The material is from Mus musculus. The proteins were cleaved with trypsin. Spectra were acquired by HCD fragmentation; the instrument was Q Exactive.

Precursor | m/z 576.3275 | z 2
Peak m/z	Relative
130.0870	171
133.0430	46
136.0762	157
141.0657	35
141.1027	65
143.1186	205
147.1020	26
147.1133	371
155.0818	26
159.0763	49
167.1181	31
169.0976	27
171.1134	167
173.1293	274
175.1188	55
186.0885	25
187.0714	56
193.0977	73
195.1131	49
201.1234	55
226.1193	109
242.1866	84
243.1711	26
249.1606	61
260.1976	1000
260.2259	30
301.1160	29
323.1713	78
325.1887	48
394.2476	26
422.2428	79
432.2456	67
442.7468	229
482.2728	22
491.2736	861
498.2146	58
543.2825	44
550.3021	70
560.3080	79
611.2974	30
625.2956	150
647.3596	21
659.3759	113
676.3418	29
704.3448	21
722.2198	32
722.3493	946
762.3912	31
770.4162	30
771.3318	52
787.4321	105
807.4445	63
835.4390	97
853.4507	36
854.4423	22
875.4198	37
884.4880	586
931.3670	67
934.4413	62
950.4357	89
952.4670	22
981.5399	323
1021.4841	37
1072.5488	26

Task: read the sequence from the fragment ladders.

Precursor: m/z 576.3275; charge: 2+; neutral mass: 1150.640 Da.

y ions: C-terminus first, starting mass water plus a proton (19.018):
y1 147.1133: +128.0955 = K
y2 260.1976: +113.0843 = L/I
y4 432.2456: +172.0480 = a gap that may be D + G (this step gives no order)
y5 560.3080: +128.0624 = Q
y6 659.3759: +99.0679 = V
y7 787.4321: +128.0562 = Q
y8 884.4880: +97.0559 = P
y9 981.5399: +97.0519 = P
Taking the last y ion from MH+ leaves 170.11 = a gap that may be A + V, or G + L/I (this step gives no order)

Reading, N- to C-terminus: <gap 170.11>PPQVQ<gap 172.0480>LK (unresolved stretches are given as masses). Mass does not tell L from I, so L stands for either.

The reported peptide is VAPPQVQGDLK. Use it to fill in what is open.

VA weighs 170.106, for the gap of 170.11.
GD weighs 172.048, for the gap of 172.0480.
The whole peptide comes to 1150.635 Da, against 1150.640 measured.

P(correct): 99%
Annotated peaks:
| m/z | ion |
|---|---|
| 130.0870 | y1-NH3 |
| 141.1027 | int(AP-CO) |
| 143.1186 | a2 |
| 147.1133 | y1 |
| 167.1181 | int(PP-CO) |
| 169.0976 | int(AP) |
| 171.1134 | b2 |
| 186.0885 | int(QG) |
| 195.1131 | int(PP) |
| 226.1193 | int(PQ) |
| 242.1866 | y2-H2O |
| 243.1711 | y2-NH3 |
| 260.1976 | y2 |
| 301.1160 | int(QGD) |
| 323.1713 | int(PPQ) |
| 325.1887 | int(PQV) |
| 422.2428 | int(PPQV) |
| 432.2456 | y4 |
| 442.7468 | y8++ |
| 482.2728 | y9-H2O++ |
| 491.2736 | y9++ |
| 543.2825 | y5-NH3 |
| 550.3021 | int(PPQVQ) |
| 560.3080 | y5 |
| 625.2956 | int(PQVQGD) |
| 659.3759 | y6 |
| 787.4321 | y7 |
| 884.4880 | y8 |
| 981.5399 | y9 |